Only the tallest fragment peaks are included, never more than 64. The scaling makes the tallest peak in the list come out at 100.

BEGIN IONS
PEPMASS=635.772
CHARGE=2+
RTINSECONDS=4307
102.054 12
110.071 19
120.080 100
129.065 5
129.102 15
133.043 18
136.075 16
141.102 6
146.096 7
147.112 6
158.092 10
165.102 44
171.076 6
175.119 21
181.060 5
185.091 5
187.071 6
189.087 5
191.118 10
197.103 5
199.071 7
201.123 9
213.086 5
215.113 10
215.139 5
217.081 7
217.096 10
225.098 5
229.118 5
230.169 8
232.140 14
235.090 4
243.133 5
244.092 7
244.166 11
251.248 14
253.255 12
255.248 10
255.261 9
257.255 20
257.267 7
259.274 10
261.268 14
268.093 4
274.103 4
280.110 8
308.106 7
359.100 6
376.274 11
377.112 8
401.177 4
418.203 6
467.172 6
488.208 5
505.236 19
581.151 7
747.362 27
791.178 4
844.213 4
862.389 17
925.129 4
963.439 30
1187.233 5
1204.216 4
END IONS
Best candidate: FC[Carbamidomethyl]TDIESGEGR [almost certain, 99%]
Modifications: carbamidomethylation on C2 | Calculated mass: 1269.5296 Da | Cleavages seen: 7 of 10 | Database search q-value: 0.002
Marked peaks: 175.119: y1 | 232.140: y2 | 418.203: y4 | 505.236: y5 | 747.362: y7 | 862.389: y8 | 963.439: y9 | 308.106: b2 | 158.092: y1-NH3 | 215.113: y2-NH3 | 401.177: y4-NH3 | 488.208: y5-NH3 | 280.110: a2 | 244.092: internal-GEG | 274.103: internal-ESG | 359.100: internal-C[Carbamidomethyl]TD-H2O | 377.112: internal-C[Carbamidomethyl]TD | 102.054: immonium E | 120.080: immonium F | 133.043: immonium C(cam)

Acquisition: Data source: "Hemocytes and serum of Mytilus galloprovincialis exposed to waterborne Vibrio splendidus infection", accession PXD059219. Species: Mytilus galloprovincialis. Sample conditions: run type: fraction series; material: hemocytes; tmt mix: 5 control and 5 Vibrio splendidus infected pools; fraction: high pH fraction 1. Proteolytic enzyme: trypsin. Instrument of acquisition: LTQ Orbitrap Elite.